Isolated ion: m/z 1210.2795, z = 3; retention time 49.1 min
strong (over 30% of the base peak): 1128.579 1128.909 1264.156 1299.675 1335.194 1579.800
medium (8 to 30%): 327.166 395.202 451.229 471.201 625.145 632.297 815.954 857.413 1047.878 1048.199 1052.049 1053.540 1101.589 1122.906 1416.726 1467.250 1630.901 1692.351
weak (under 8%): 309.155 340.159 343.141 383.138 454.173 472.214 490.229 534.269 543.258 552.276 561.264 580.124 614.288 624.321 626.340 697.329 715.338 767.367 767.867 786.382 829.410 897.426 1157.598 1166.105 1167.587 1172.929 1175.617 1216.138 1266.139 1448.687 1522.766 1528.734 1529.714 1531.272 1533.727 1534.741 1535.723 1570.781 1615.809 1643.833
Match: NMPGAPQTYAAPVEVTQAGDYTVIVSSVRPWAPR (90%)
Monoisotopic mass: 3627.8144 Da
Error: +0.6 ppm
Cleavages seen: 15 of 33
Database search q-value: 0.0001
Protein match: Inhibitor of cysteine protease 1 (TGGT1_257380, S7UZE3)
Organism: Toxoplasma gondii
Measured neutral mass: 3627.817 Da
Matched peaks: 309.155 -> internal PQT-18; 327.166 -> internal PQT; 343.141 -> b3; 383.138 -> b4-17; 451.229 -> internal PGAPQ; 454.173 -> b5-17; 471.201 -> b5; 490.229 -> internal PQTY; 552.276 -> internal PGAPQT; 561.264 -> internal PQTYA; 626.340 -> y5; 632.297 -> internal PQTYAA; 815.954 -> y14^2; 1052.049 -> y19^2; 1101.589 -> y20^2; 1128.579 -> y32^3; 1128.909 -> y32^3 isotope; 1157.598 -> y21-17^2; 1166.105 -> y21^2; 1264.156 -> y23^2; 1299.675 -> y24^2; 1335.194 -> y25^2; 1416.726 -> y26^2; 1467.250 -> y27^2; 1522.766 -> y28-17^2; 1531.272 -> y28^2; 1570.781 -> y29-18^2; 1579.800 -> y29^2; 1630.901 -> y14; 1643.833 -> b31^2; 1692.351 -> y32^2

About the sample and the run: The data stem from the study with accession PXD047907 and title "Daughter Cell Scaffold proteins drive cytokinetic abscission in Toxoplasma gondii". Biological source: Toxoplasma gondii GT1. Tachyzoite lysates immunoprecipitated with anti-HA (Protein A beads); inputs urea/trypsin digested, IPs digested with iST kit (Trypsin/LysC); nanoLC C18 90 min gradient on Q Exactive HF, DDA top20 HCD. Experimental condition: material: tachyzoites. The enzyme used for digestion was trypsin.